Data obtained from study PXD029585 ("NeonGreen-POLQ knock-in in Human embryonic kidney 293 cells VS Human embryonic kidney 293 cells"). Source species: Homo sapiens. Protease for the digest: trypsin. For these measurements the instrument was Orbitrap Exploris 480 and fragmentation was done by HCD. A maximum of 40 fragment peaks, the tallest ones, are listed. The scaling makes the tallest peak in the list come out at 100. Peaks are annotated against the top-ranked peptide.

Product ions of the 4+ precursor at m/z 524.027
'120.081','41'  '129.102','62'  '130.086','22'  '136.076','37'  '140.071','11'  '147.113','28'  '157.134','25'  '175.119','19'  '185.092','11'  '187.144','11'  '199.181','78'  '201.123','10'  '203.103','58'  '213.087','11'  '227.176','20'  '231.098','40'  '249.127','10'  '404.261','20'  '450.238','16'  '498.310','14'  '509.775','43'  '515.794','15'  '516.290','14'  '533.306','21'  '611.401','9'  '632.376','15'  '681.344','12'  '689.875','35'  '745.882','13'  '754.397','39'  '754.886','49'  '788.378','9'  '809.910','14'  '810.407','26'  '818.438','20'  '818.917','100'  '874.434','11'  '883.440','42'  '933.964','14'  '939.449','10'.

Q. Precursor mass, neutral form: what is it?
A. The value is 2092.079 Da, the product of (m/z − 1.00728) and 4.

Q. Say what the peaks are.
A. 818.917 (y13++) | 199.181 (a2+) | 129.102 (y1-H2O+) | 203.103 (internal TE-CO) | 883.440 (y14++) | 231.098 (internal TE) | 754.397 (y12++) | 136.076 (Y immonium) | 689.875 (y11++) | 147.113 (y1+) | 810.407 (y13-NH3++) | 130.086 (y1-NH3+) | 533.306 (y4+) | 404.261 (y3+) | 227.176 (b2+) | 818.438 (y7+) | 632.376 (y5+) | 809.910 (y13-H2O++) | 933.964 (y15++) | 745.882 (y12-NH3++) | 213.087 (internal TE-H2O) | 874.434 (y14-H2O++)

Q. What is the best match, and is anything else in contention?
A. LLTEEEYRIQGEVETRK
Confidence in the match: 0.99
Other contenders: none found